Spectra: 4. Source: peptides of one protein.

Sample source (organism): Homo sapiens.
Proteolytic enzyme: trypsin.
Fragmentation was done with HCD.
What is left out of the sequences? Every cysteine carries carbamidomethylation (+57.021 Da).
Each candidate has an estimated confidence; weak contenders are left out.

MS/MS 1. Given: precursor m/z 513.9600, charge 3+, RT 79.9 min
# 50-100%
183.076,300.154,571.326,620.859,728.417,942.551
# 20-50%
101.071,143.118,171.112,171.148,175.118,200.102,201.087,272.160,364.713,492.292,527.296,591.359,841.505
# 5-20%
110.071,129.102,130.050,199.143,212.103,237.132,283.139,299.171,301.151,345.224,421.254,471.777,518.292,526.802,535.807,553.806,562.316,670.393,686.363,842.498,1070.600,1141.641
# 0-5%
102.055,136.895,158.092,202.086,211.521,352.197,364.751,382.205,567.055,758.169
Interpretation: [Acetyl]-SAVVAQTLHVFGLR, firm
Matched peaks: 101.07 [Imm-Q]; 102.06 [a1+]; 110.07 [Imm-H]; 130.05 [b1+]; 143.12 [int. AV-CO]; 158.09 [y1-NH3+]; 171.11 [int. AV]; 171.15 [int. VV-CO]; 175.12 [y1+]; 183.08 [b2-H2O+]; 199.14 [int. VV]; 200.10 [int. AQ]; 201.09 [b2+]; 237.13 [int. HV]; 272.16 [a3+]; 283.14 [int. AQT-H2O]; 299.17 [int. VAQ]; 300.15 [b3+]; 301.15 [int. AQT]; 345.22 [y3+]; 352.20 [int. TLH]; 364.71 [y6++]; 421.25 [y7++]; 471.78 [y8++]; 492.29 [y4+]; 526.80 [y9-H2O++]; 527.30 [y9-NH3++]; 535.81 [y9++]; 562.32 [y10-H2O++]; 571.33 [y10++]; 591.36 [y5+]; 620.86 [y11++]; 670.39 [y12++]; 728.42 [y6+]; 841.51 [y7+]; 942.55 [y8+]; 1070.60 [y9+]; 1141.64 [y10+]

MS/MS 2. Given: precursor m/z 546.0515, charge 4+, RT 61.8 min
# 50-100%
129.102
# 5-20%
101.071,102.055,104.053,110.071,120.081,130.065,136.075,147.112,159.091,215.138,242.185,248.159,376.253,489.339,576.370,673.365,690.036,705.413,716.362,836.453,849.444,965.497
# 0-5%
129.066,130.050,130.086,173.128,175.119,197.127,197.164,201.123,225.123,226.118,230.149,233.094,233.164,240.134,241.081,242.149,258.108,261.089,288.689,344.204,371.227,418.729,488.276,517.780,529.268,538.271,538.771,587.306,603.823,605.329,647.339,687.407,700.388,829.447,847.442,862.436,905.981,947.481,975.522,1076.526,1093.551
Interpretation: IKELTDKFIQEMESLKTK, firm
Matched peaks: 101.07 [Imm-Q]; 102.06 [Imm-E]; 104.05 [Imm-M]; 120.08 [Imm-F]; 129.10 [y1-H2O+]; 130.09 [y1-NH3+]; 147.11 [y1+]; 173.13 [int. SL-CO]; 197.13 [int. LT-H2O]; 201.12 [int. SL]; 215.14 [int. LT]; 230.15 [y2-H2O+]; 233.09 [int. EM-CO]; 242.15 [int. IQ]; 242.19 [b2+]; 248.16 [y2+]; 258.11 [int. QE]; 261.09 [int. EM]; 288.69 [y5++]; 344.20 [y6-H2O++]; 371.23 [b3+]; 376.25 [y3+]; 418.73 [y7++]; 488.28 [b8++]; 489.34 [y4+]; 517.78 [y17++++]; 538.27 [y9-H2O++]; 538.77 [y9-NH3++]; 576.37 [y5+]; 603.82 [y10++]; 647.34 [y16+++]; 673.37 [b11++]; 687.41 [y6-H2O+]; 690.04 [y17+++]; 700.39 [b6+]; 705.41 [y6+]; 836.45 [y7+]; 849.44 [y14++]; 905.98 [y15++]; 947.48 [y8-H2O+]; 965.50 [y8+]; 1076.53 [y9-NH3+]; 1093.55 [y9+]

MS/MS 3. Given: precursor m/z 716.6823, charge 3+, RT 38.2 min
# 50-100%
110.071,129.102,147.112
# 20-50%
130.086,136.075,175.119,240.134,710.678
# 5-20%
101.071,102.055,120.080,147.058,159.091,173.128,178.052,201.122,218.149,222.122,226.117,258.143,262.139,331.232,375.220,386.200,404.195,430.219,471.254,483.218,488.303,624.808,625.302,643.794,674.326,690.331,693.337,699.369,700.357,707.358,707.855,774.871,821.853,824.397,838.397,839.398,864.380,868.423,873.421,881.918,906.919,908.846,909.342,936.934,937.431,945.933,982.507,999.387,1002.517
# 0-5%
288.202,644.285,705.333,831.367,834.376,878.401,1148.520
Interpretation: EKQDVYHHEHIEDLLDK, firm
Matched peaks: 101.07 [Imm-Q]; 102.06 [a1+]; 110.07 [Imm-H]; 129.10 [y1-H2O+]; 130.09 [y1-NH3+]; 136.08 [Imm-Y]; 147.11 [y1+]; 240.13 [b2-H2O+]; 258.14 [b2+]; 262.14 [y2+]; 375.22 [y3+]; 386.20 [b3+]; 471.25 [int. KQDV]; 483.22 [b4-H2O+]; 488.30 [y4+]; 624.81 [y10++]; 693.34 [y11++]; 710.68 [p-H2O+++]; 774.87 [y12++]; 821.85 [b13-H2O++]; 824.40 [y13++]; 878.40 [b14-H2O++]; 881.92 [y14++]; 936.93 [y15-H2O++]; 937.43 [y15-NH3++]; 945.93 [y15++]; 982.51 [y8+]

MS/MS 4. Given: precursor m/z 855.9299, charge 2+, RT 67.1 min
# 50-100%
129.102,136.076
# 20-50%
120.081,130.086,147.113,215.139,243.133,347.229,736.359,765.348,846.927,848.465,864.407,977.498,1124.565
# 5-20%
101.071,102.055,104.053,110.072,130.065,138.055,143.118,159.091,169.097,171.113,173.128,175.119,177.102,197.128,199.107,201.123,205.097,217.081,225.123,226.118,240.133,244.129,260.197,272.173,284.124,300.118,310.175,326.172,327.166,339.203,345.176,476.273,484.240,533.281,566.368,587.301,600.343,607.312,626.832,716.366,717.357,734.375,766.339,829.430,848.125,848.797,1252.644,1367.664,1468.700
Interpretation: ELTDKFIQEMESLK, good
Matched peaks: 101.07 [Imm-Q]; 102.06 [a1+]; 104.05 [Imm-M]; 120.08 [Imm-F]; 129.10 [y1-H2O+]; 130.09 [y1-NH3+]; 147.11 [y1+]; 173.13 [int. SL-CO]; 201.12 [int. SL]; 215.14 [a2+]; 217.08 [int. TD]; 225.12 [b2-H2O+]; 243.13 [b2+]; 244.13 [int. DK]; 260.20 [y2+]; 326.17 [b3-H2O+]; 327.17 [int. TDK-H2O]; 345.18 [int. TDK]; 347.23 [y3+]; 476.27 [y4+]; 587.30 [b5+]; 607.31 [y5+]; 626.83 [y10++]; 716.37 [b6-H2O+]; 734.38 [b6+]; 736.36 [y6+]; 846.93 [p-H2O++]; 864.41 [y7+]; 977.50 [y8+]; 1124.57 [y9+]; 1252.64 [y10+]

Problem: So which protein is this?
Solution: Cilia- and flagella-associated protein 57 (CFAP57, Q96MR6).

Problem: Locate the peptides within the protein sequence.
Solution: SAVVAQTLHVFGLR (2-15), IKELTDKFIQEMESLKTK (730-747), ELTDKFIQEMESLK (732-745), EKQDVYHHEHIEDLLDK (756-772).

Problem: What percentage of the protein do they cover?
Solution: A total of 49 of 1250 residues (4%).